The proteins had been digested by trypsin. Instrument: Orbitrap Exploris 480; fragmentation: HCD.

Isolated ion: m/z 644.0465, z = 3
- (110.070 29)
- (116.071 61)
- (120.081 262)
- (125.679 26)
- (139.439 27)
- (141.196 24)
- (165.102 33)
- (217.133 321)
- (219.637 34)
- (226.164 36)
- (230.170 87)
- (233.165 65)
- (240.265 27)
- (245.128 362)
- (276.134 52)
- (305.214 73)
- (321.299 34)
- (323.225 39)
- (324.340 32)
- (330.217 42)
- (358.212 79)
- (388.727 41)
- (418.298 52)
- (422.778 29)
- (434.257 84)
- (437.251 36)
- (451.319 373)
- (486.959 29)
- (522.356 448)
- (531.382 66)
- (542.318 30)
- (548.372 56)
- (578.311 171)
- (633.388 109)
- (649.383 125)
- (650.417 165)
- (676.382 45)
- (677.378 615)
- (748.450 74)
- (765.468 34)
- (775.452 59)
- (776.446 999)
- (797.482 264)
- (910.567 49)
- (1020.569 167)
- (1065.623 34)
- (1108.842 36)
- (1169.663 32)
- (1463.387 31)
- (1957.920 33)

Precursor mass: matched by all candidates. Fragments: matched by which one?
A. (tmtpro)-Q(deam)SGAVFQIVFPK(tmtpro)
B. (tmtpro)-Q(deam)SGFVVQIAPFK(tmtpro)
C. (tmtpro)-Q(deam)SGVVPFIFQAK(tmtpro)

C, (tmtpro)-Q(deam)SGVVPFIFQAK(tmtpro).

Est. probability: 99%
Peaks accounted for: {"immonium F": 120.08, "int PF-CO": 217.13, "y1^2": 226.16, "int PF": 245.13, "int FQ": 276.13, "whole tag": 305.21, "int PFI": 358.21, "b1": 434.26, "y1": 451.32, "y2": 522.36, "b3": 578.31, "y3-NH3": 633.39, "a4": 649.38, "y3": 650.42, "b4": 677.38, "a5": 748.45, "b5": 776.45, "y4": 797.48, "y5": 910.57, "b7": 1020.57}